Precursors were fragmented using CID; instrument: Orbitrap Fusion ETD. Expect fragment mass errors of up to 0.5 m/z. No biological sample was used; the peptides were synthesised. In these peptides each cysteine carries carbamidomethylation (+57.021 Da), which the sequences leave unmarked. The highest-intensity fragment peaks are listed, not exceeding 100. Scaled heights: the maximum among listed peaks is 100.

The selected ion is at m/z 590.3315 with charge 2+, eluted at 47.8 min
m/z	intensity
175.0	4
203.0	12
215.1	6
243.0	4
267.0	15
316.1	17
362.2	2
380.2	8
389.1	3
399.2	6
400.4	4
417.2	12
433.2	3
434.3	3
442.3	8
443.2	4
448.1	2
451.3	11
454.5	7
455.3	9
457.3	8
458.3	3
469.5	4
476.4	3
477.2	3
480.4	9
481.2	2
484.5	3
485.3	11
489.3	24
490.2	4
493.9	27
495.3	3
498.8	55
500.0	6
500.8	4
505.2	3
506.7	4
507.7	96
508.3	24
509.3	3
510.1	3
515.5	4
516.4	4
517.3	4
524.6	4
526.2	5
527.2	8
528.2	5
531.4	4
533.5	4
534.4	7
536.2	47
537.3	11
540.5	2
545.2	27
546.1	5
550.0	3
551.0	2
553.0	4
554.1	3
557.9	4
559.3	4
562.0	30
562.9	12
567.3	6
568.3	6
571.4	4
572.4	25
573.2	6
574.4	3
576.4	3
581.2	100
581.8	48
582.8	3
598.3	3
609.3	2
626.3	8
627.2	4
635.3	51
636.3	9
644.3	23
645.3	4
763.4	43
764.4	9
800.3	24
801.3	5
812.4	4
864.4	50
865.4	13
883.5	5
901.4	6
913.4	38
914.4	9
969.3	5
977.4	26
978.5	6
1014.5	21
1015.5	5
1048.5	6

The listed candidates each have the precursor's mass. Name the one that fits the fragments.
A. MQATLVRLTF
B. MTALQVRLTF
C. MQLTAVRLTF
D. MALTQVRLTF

MALTQVRLTF, option D. The b and y ion matches total 14 for A, 16 for B, 14 for C and 22 for D.

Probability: 99%
Ion assignments: 175.0 -> a2, 203.0 -> b2, 267.0 -> y2, 316.1 -> b3, 380.2 -> y3, 389.1 -> a4, 399.2 -> b4-H2O, 417.2 -> b4, 457.3 -> b8++, 480.4 -> y8-H2O++, 489.3 -> y8++, 507.7 -> b9++, 527.2 -> b5-H2O, 536.2 -> y4, 537.3 -> y4 isotope, 545.2 -> b5, 546.1 -> b5 isotope, 581.2 -> p-H2O++, 626.3 -> b6-H2O, 635.3 -> y5, 636.3 -> y5 isotope, 644.3 -> b6, 645.3 -> b6 isotope, 763.4 -> y6, 764.4 -> y6 isotope, 800.3 -> b7, 801.3 -> b7 isotope, 864.4 -> y7, 865.4 -> y7 isotope, 913.4 -> b8, 914.4 -> b8 isotope, 977.4 -> y8, 978.5 -> y8 isotope, 1014.5 -> b9, 1015.5 -> b9 isotope, 1048.5 -> y9